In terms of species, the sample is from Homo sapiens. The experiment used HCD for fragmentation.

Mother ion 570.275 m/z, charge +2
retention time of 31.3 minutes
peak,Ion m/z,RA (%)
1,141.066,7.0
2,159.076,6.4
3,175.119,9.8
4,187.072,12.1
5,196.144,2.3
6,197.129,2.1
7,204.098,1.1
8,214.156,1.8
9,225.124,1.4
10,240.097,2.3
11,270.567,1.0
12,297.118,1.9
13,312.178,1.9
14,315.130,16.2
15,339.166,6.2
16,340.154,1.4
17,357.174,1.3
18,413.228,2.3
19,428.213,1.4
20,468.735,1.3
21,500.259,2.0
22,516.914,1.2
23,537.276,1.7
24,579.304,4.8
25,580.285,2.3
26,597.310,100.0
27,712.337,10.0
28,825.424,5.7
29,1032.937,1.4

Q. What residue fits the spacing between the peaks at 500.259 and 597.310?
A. A gap of 97.051 fits proline (P), residue mass 97.053.

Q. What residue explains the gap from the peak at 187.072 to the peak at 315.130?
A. The distance between the peaks is 128.058, which fits the residue mass of glutamine (Q), 128.059.

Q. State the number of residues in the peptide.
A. Length: 10 residues.

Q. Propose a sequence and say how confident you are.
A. GEQIDPSTHR
Probability: 0.99

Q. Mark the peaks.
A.
159.076  a2
175.119  y1
187.072  b2
297.118  b3-H2O
312.178  y2
315.130  b3
357.174  int QID
413.228  y3
428.213  b4
468.735  y8-NH3++
500.259  y4
579.304  y5-H2O
580.285  y5-NH3
597.310  y5
712.337  y6
825.424  y7